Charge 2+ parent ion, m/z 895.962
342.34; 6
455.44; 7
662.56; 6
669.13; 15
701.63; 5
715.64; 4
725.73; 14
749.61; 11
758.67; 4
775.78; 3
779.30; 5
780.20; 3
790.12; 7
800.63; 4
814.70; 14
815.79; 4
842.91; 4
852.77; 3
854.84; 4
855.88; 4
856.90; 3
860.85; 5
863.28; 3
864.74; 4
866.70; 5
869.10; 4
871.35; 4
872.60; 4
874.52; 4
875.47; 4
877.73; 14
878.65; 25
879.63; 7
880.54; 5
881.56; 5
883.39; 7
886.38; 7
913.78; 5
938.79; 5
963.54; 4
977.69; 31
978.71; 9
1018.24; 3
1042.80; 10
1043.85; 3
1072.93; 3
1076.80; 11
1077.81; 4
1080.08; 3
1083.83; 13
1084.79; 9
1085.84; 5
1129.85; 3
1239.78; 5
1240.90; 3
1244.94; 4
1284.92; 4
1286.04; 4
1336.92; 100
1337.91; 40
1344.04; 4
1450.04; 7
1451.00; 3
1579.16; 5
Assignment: IVELPYVVESDVTDGR 99%
Calculated mass: 1789.9098 Da
Bonds covered: 11 of 15
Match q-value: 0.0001
Order not fixed by the main ion series: I1-V2, T13-R16
Labelled peaks: 1336.92 [y(12)] | 1337.91 [y(12) isotope] | 977.69 [y(9)] | 878.65 [y(8)] | 669.13 [y(12)^2] | 814.70 [b(7)] | 725.73 [y(13)^2] | 749.61 [y(7)] | 1076.80 [y(10)] | 1042.80 [b(9)] | 978.71 [y(9) isotope] | 790.12 [y(14)^2] | 879.63 [y(8) isotope] | 455.44 [b(4)] | 1450.04 [y(13)] | 342.34 [b(3)] | 662.56 [y(6)] | 913.78 [b(8)] | 1239.78 [y(11)] | 815.79 [b(7) isotope] | 715.64 [b(6)] | 1344.04 [b(12)] | 1077.81 [y(10) isotope] | 1244.94 [b(11)] | 1240.90 [y(11) isotope] | 1129.85 [b(10)] | 1451.00 [y(13) isotope] | 1043.85 [b(9) isotope]

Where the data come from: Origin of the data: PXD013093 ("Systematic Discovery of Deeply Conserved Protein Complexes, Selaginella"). The sample under study is from Selaginella moellendorffii. The sample: run type: fraction series; material: green tissue; extract: native protein extract, size exclusion chromatography; fraction: SEC fraction 20. Proteins were proteolysed with trypsin. Mass spectrometer: Orbitrap Fusion Lumos. Fragment m/z values are accurate only to about 0.5.